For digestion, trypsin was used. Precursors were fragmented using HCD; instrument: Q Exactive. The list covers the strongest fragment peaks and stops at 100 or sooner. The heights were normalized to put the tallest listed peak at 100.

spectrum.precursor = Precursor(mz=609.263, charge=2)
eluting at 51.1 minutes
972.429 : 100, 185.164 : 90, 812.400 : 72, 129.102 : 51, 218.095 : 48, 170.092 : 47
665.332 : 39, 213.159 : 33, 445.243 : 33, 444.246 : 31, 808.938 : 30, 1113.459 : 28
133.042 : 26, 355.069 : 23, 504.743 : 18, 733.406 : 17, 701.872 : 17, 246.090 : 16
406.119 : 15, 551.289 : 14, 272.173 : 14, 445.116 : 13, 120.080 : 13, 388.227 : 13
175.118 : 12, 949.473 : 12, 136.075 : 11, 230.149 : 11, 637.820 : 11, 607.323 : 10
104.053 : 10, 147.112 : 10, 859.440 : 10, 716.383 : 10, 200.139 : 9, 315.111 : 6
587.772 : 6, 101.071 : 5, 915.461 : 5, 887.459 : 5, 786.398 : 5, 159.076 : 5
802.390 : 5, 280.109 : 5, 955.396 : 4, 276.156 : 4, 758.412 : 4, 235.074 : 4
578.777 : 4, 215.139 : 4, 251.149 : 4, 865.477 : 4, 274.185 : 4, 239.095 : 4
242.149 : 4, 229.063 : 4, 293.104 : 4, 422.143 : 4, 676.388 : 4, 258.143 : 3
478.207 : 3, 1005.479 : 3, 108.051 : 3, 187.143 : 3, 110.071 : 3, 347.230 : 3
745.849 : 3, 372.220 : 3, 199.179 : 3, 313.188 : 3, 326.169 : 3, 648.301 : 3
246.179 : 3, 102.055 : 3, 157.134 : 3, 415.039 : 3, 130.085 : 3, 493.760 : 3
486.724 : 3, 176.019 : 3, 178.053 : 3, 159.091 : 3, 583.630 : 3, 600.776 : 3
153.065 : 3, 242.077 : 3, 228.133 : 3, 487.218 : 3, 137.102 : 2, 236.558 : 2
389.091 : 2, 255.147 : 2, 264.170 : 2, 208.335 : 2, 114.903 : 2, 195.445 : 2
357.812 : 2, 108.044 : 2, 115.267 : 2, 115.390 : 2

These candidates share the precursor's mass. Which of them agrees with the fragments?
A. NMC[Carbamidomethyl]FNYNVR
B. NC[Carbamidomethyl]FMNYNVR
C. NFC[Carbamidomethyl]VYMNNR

Result: A, NMC[Carbamidomethyl]FNYNVR. b and y ions matched in the spectrum: 9 for A, 6 for B and 2 for C.

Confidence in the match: 0.99
Matched peaks:
ion	m/z
y1 +R	175.118
y2 +V	274.185
y3 +N	388.227
y4 +Y	551.289
y5 +N	665.332
y6 +F	812.400
y7 +C[Carbamidomethyl]	972.429
b2 +NM	246.090
b3 +C[Carbamidomethyl]	406.119
y5-NH3	648.301
y7-NH3	955.396
y7-NH3 2+	478.207
b2-NH3	229.063
b3-NH3	389.091
a2	218.095
Imm-M	104.053
Imm-F	120.080
Imm-C(cam)	133.042
Imm-Y	136.075